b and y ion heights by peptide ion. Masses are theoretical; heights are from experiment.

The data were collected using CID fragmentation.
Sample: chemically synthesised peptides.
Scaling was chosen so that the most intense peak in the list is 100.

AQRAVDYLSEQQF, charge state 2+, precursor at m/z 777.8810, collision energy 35
294.145	8	y2
356.204	5	b3
422.203	8	y3
427.241	2	b4
459.246	2	b8++
502.762	4	b9++
526.310	25	b5
551.246	3	y4
567.283	2	b10++
631.312	17	b11++
638.278	40	y5
641.337	24	b6
678.333	6	y11++
695.341	75	b12++
742.362	6	y12++
751.362	23	y6
804.400	26	b7
914.425	16	y7
917.484	100	b8
1004.516	23	b9
1029.452	15	y8
1128.521	2	y9
1133.559	33	b10
1199.558	5	y10
1261.617	25	b11
1355.659	2	y11

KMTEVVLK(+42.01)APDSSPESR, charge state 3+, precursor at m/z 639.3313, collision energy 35
244.627	1	y4++
262.151	3	y2
437.699	100	y8++
473.217	15	y9++
486.283	36	b8++
488.246	15	y4
490.233	3	b4
521.802	78	b9++
558.270	13	y10++
570.328	4	b10++
575.278	8	y5
589.301	6	b5
614.812	15	y11++
627.842	17	b11++
662.310	10	y6
664.346	4	y12++
671.358	7	b12++
688.370	11	b6
713.880	1	y13++
714.874	7	b13++
777.337	6	y7
778.402	2	y14++
801.454	8	b7
827.921	2	b15++
828.926	1	y15++
871.438	2	b16++
874.390	94	y8
945.427	20	y9
971.559	13	b8
1042.597	44	b9

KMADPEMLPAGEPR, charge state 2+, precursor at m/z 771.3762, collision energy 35
260.143	2	b2
272.172	11	y2
331.180	6	b3
370.208	44	y7++
401.214	2	y3
402.175	3	b7++
435.729	1	y8++
446.207	38	b4
458.236	5	y4
500.250	8	y9++
507.243	4	b9++
529.273	5	y5
542.762	3	b10++
543.260	4	b5
548.776	5	y10++
571.273	5	b11++
606.290	5	y11++
626.326	36	y6
635.794	7	b12++
672.302	9	b6
684.320	15	b13++
707.329	45	y13++
739.410	96	y7
803.343	6	b7
870.450	5	y8
916.427	15	b8
999.493	4	y9
1013.479	3	b9
1084.517	2	b10
1096.546	100	y10
1141.538	2	b11
1211.573	6	y11
1270.581	19	b12
1282.610	12	y12
1367.633	5	b13
1413.650	11	y13

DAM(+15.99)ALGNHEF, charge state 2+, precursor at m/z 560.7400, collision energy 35
166.086	2	y1
187.071	4	b2
295.129	1	y2
334.107	15	b3
405.144	24	b4
432.188	7	y3
467.708	22	y8++
478.201	12	b9++
503.227	11	y9++
518.228	59	b5
546.231	12	y4
575.249	7	b6
603.252	100	y5
689.292	3	b7
716.336	31	y6
787.373	36	y7
826.351	4	b8
934.409	5	y8
955.394	9	b9

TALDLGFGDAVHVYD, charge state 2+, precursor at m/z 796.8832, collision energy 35
286.176	3	b3
297.108	9	y2
396.177	5	y3
401.203	14	b4
409.688	2	y7++
438.198	3	y8++
511.733	6	y9++
514.287	17	b5
533.235	24	y4
540.243	2	y10++
571.309	13	b6
596.785	10	y11++
599.299	14	b12++
632.304	20	y5
648.833	31	b13++
654.299	10	y12++
703.341	30	y6
710.841	52	y13++
718.377	47	b7
730.364	77	b14++
746.359	15	y14++
775.398	40	b8
818.368	15	y7
875.389	69	y8
890.425	18	b9
961.463	15	b10
1022.458	33	y9
1060.531	31	b11
1079.479	100	y10
1192.563	23	y11
1197.590	11	b12
1296.658	28	b13
1307.590	17	y12
1420.674	14	y13

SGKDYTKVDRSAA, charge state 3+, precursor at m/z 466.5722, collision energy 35
145.061	1	b2
273.156	6	b3
309.664	11	y6++
326.650	1	b6++
373.711	30	y7++
388.183	41	b4
390.698	8	b7++
404.225	16	y4
424.235	9	y8++
440.232	26	b8++
497.746	7	b9++
505.767	54	y9++
519.252	58	y5
551.246	8	b5
563.280	64	y10++
575.796	12	b10++
618.321	100	y6
619.312	41	b11++
627.328	29	y11++
652.294	29	b6
654.831	23	b12++
655.839	20	y12++
746.416	9	y7
780.389	13	b7
847.463	1	y8

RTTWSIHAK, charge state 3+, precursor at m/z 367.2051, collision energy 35
129.582	26	b2++
147.113	12	y1
178.108	5	y3++
218.150	7	y2
234.650	8	y4++
258.156	8	b2
273.145	14	b4++
278.166	19	y5++
316.661	5	b5++
355.209	100	y3
359.204	42	b3
371.206	1	y6++
373.203	1	b6++
421.730	3	y7++
441.733	19	b7++
468.293	41	y4
472.253	4	y8++
477.251	60	b8++
545.283	11	b4
555.325	52	y5
632.315	10	b5
741.404	2	y6
745.399	5	b6

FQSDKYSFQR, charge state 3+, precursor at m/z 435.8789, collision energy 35
175.119	1	y1
276.134	14	b2
303.178	2	y2
350.674	2	y5++
414.722	5	y6++
450.246	4	y3
472.235	3	y7++
515.751	100	y8++
537.278	5	y4
579.781	6	y9++
700.341	2	y5

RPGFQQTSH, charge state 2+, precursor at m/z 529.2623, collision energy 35
156.077	19	y1
243.109	16	y2
254.161	13	b2
344.156	10	y3
357.688	6	b6++
451.212	19	y8++
451.728	19	b8++
458.251	13	b4
472.215	29	y4
586.310	32	b5
600.274	19	y5
714.368	26	b6
804.363	16	y7
815.416	42	b7
901.416	10	y8
902.448	100	b8

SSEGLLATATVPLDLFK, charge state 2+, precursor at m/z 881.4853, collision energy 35
294.181	2	y2
407.265	2	y3
474.219	4	b5
522.292	3	y4
552.819	3	y10++
587.304	8	b6
588.337	2	y11++
635.376	1	y5
658.341	11	b7
732.429	100	y6
759.388	9	b8
794.453	9	y15++
830.425	12	b9
831.497	37	y7
931.473	11	b10
932.545	59	y8
1003.582	34	y9
1030.542	11	b11
1104.630	43	y10
1175.667	35	y11
1288.751	14	y12
1355.705	2	b14
1468.789	2	b15
1615.858	1	b16

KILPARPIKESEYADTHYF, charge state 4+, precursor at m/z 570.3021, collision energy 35
166.086	1	y1
226.665	1	b4++
227.159	2	b6+++
242.186	2	b2
329.150	18	y2
339.903	1	b9+++
340.234	4	b6++
355.270	2	b3
377.164	2	y6++
411.927	2	b11+++
445.303	4	b8++
452.323	1	b4
454.942	5	b12+++
458.695	4	y7++
463.870	1	y11+++
466.208	5	y3
501.565	3	y12+++
509.350	12	b9++
532.975	5	b14+++
533.916	27	y13+++
571.317	2	b15+++
573.872	3	b10++
605.000	6	b16+++
609.628	2	y15+++
617.388	2	b11++
631.254	3	y10++
641.979	72	y16+++
650.686	86	b17+++
679.674	84	y17+++
681.909	1	b12++
682.283	24	y5
695.302	3	y11++
705.041	7	b18+++
717.369	100	y18+++
753.320	20	y6
763.440	5	b13++
776.514	3	b7
798.959	13	b14++
800.370	5	y13++
856.473	5	b15++
878.420	1	y14++
889.598	5	b8
906.996	10	b16++
916.384	11	y7
962.465	23	y16++
975.526	2	b17++

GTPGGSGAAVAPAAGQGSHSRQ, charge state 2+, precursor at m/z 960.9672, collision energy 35
390.210	2	y3
527.268	2	y4
614.300	1	y5
656.300	1	b9
668.839	4	y14++
671.322	5	y6
732.869	3	y16++
755.368	4	b10
776.385	2	y17++
799.381	2	y7
804.896	3	y18++
809.882	8	b20++
826.405	6	b11
856.402	10	y8
881.933	100	y20++
887.933	12	b21++
927.439	7	y9
998.476	3	y10
1065.532	2	b14
1095.529	71	y11
1166.566	53	y12
1250.612	2	b16
1265.635	15	y13
1336.672	10	y14
1407.709	2	y15
1464.730	2	y16
1531.725	3	b19

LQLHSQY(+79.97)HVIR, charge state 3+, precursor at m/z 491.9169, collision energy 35
175.119	4	y1
242.150	18	b2
262.669	2	y4++
288.203	8	y2
355.234	5	b3
384.184	5	y5++
387.271	7	y3
448.213	18	y6++
475.710	2	b7++
524.330	4	y4
544.240	6	b8++
560.258	33	y8++
579.325	1	b5
593.774	9	b9++
616.800	100	y9++
650.316	1	b10++
680.830	6	y10++
707.383	1	b6
767.360	7	y5
950.413	2	b7
982.451	6	y7

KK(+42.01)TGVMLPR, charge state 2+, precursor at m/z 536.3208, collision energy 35
175.119	2	y1
272.172	18	y2
299.208	25	b2
385.256	10	y3
400.255	6	b3
457.277	1	b4
472.273	19	y8++
516.296	18	y4
556.345	3	b5
615.365	5	y5
672.386	32	y6
687.386	4	b6
773.434	100	y7
800.470	13	b7
897.523	2	b8
943.539	76	y8